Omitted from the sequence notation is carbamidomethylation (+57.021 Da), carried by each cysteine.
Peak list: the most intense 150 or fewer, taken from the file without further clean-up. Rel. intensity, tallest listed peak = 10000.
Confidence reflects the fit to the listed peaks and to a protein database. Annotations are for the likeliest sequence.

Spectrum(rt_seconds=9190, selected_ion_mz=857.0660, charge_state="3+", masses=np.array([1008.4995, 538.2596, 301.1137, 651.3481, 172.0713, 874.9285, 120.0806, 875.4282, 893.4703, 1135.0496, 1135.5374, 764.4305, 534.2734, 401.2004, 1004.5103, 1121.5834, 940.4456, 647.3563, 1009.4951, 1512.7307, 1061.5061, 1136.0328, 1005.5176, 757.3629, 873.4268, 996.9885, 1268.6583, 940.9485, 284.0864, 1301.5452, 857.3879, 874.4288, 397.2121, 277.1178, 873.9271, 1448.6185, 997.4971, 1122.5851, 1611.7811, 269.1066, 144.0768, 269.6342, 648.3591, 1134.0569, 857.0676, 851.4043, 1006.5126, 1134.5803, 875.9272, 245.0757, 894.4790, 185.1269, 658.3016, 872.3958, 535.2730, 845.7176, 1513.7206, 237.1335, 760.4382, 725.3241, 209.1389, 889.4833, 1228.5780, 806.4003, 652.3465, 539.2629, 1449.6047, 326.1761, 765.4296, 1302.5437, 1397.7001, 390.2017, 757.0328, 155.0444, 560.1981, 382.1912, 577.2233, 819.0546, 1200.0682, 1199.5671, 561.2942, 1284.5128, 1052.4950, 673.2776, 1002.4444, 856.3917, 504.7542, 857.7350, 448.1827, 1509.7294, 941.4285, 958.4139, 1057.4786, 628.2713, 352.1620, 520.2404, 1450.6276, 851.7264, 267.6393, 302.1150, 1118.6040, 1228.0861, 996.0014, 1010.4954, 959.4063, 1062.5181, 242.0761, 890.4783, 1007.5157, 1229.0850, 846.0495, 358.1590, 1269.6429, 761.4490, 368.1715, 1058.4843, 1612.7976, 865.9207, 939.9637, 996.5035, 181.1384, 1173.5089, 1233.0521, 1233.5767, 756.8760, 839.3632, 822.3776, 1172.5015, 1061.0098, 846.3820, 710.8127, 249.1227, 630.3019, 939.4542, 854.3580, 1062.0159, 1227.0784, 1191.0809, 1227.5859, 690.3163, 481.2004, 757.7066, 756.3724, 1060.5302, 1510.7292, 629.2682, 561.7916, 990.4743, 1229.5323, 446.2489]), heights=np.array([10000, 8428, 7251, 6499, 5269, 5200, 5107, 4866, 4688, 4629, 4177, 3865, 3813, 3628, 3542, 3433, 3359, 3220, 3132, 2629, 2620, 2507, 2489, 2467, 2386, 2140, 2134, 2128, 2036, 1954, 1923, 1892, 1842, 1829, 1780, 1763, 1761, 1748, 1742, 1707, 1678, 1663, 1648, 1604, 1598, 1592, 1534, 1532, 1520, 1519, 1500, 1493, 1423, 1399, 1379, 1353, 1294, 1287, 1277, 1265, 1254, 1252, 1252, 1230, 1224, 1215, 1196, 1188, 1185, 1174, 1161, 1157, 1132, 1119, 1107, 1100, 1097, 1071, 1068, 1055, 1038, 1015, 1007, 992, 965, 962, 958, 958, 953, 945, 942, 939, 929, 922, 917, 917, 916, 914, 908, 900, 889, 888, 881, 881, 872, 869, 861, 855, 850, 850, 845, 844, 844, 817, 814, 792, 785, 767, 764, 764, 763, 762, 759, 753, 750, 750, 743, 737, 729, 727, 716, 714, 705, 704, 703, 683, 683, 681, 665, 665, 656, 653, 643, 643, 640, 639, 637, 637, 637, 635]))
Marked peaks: 185.1269 -> y1+ +R(+10.01) | 401.2004 -> y3+ +SE | 538.2596 -> y4+ +H | 269.6342 -> y4++ | 651.3481 -> y5+ +L | 326.1761 -> y5++ | 764.4305 -> y6+ +L | 893.4703 -> y7+ +E | 1008.4995 -> y8+ +D | 504.7542 -> y8++ | 1121.5834 -> y9+ +I | 561.2942 -> y9++ | 1268.6583 -> y10+ +F | 1397.7001 -> y11+ +E | 1512.7307 -> y12+ +D | 756.8760 -> y12++ | 1611.7811 -> y13+ +V | 806.4003 -> y13++ | 874.9285 -> y14++ +H | 940.4456 -> y15++ +M | 996.9885 -> y16++ +L | 1061.5061 -> y17++ +E | 1135.0496 -> y18++ +F | 757.0328 -> y18+++ | 1199.5671 -> y19++ +E | 819.0546 -> y20+++ +G | 172.0713 -> b2+ +NG | 301.1137 -> b3+ +E | 448.1827 -> b4+ +F | 577.2233 -> b5+ +E | 690.3163 -> b6+ +L | 958.4139 -> b8+ +MH | 1057.4786 -> b9+ +V | 1172.5015 -> b10+ +D | 1301.5452 -> b11+ +E | 1448.6185 -> b12+ +F | 990.4743 -> y8-H2O+ | 865.9207 -> y14-H2O++ | 1052.4950 -> y17-H2O++ | 155.0444 -> b2-NH3+ | 284.0864 -> b3-NH3+ | 560.1981 -> b5-NH3+ | 673.2776 -> b6-NH3+ | 1284.5128 -> b11-NH3+ | 144.0768 -> a2+ | 851.4043 -> p-NH3+++ | 857.0676 -> p+++ | 209.1389 -> internal-HV-CO | 237.1335 -> internal-HV | 245.0757 -> internal-DE | 249.1227 -> internal-EF-CO | 269.1066 -> internal-MH | 277.1178 -> internal-EF | 352.1620 -> internal-HVD | 358.1590 -> internal-IDE | 382.1912 -> internal-LMH | 390.2017 -> internal-FEL | 120.0806 -> imm F | 302.1150 -> b3+ isotope | 539.2629 -> y4+ isotope | 561.7916 -> y9++ isotope | 652.3465 -> y5+ isotope | 757.3629 -> y18+++ isotope | 765.4296 -> y6+ isotope | 875.4282 -> y14++ isotope | 875.9272 -> y14++ 2nd isotope | 894.4790 -> y7+ isotope | 940.9485 -> y15++ isotope | 997.4971 -> y16++ isotope | 1009.4951 -> y8+ isotope | 1010.4954 -> y8+ 2nd isotope | 1058.4843 -> b9+ isotope | 1062.0159 -> y17++ isotope | 1062.5181 -> y17++ 2nd isotope | 1122.5851 -> y9+ isotope | 1173.5089 -> b10+ isotope | 1200.0682 -> y19++ isotope | 1302.5437 -> b11+ isotope | 1612.7976 -> y13+ isotope
Likeliest peptide: NGEFELMHVDEFIDELLHSER(+10.01)
How sure: confident, 99%
Also possible: none found
Modified residues: a heavy SILAC label on R21
Chemical formula: C106[13C]6H167N25[15N]4O38S
Backbone bonds with an ion: 19 of 20
Protein match: Pre-mRNA-splicing factor 38A (PRPF38A, Q8NAV1)
Residues: 136-156
Residues whose order the peaks leave open: S19-E20

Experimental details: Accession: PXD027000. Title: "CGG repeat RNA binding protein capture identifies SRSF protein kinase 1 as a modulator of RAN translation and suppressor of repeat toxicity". Organism: Homo sapiens. Recorded for this sample: strain: HEK293T; material: cells; extract: FLAG pull-down of PP7-tagged RNA. Proteins were cut into peptides with trypsin. The mass spectrometer used was Orbitrap Fusion, with HCD as the fragmentation method.